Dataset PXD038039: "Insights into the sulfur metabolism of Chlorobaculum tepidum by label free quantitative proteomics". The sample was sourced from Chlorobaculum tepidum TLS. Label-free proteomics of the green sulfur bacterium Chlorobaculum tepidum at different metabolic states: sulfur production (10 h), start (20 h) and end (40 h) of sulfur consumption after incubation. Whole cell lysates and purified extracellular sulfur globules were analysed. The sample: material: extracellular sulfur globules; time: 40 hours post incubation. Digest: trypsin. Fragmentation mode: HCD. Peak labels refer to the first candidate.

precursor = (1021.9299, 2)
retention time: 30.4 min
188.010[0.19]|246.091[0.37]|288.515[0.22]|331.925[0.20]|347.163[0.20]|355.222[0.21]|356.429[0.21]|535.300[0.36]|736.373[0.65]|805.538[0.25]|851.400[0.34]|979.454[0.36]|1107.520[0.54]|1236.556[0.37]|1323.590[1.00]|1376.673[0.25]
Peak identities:
535.300,y(4)
736.373,y(6)
851.400,y(7)
979.454,y(8)
1107.520,y(9)
1236.556,y(10)
1323.590,y(11)
246.091,b(2)
Likeliest peptide: MNEPTM(+15.99)SEQQDNSVNFR (0.75); else MNEP(+15.99)TMSEQQDNSVNFR (0.20)
These differ only in where the modification sits.
Source protein: ATP-dependent RNA helicase DeaD (deaD-1, Q8KET5); Protein positions: 14-30; Taxon: Chlorobaculum tepidum; Neutral mass: 2041.845 Da